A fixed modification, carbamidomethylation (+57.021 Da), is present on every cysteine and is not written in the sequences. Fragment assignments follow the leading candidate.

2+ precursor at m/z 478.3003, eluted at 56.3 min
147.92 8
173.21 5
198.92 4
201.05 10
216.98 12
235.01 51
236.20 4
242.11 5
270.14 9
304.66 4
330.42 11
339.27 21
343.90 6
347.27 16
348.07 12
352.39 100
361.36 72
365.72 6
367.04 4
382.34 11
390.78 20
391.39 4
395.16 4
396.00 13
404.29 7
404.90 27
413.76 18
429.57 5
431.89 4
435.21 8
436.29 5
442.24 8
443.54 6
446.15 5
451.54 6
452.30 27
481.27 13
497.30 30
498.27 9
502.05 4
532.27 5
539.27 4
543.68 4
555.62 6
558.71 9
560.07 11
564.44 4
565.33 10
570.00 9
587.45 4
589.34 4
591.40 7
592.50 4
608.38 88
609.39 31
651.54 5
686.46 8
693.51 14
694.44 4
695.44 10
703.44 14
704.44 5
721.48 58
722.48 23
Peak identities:
y1	147.92
y2	235.01
y5	589.34
y6	686.46
b2	270.14
b5	608.38
b6	721.48
b6++	361.36
b7++	404.90
y2-H2O	216.98
b5-NH3	591.40
b6-H2O	703.44
a2	242.11
a3	339.27
b5 M+1	609.39
b6 M+1	722.48
Candidates: {"RLPLKISE": "99%"}
Formula: C43H78N12O12
Theoretical neutral mass: 954.5862 Da
Mass error: -0.2 ppm
Matched intensity: 47%
Bond coverage: 5 of 7
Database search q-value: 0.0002
Species: Schizosaccharomyces pombe
Neutral mass: 954.586 Da
Order not shown by the fragments: R1-L2, L4-K5

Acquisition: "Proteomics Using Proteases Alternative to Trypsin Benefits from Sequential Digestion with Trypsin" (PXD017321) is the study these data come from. The sample comes from Schizosaccharomyces pombe OY26. The sample: strain: oy26; material: whole cell lysate; extract: in-gel digest with GluC. Peptides were generated by digestion with Glu-C. Mass spectrometer: LTQ Orbitrap Elite. Fragmentation method: CID. The fragment scans are low resolution (about ±0.5 m/z).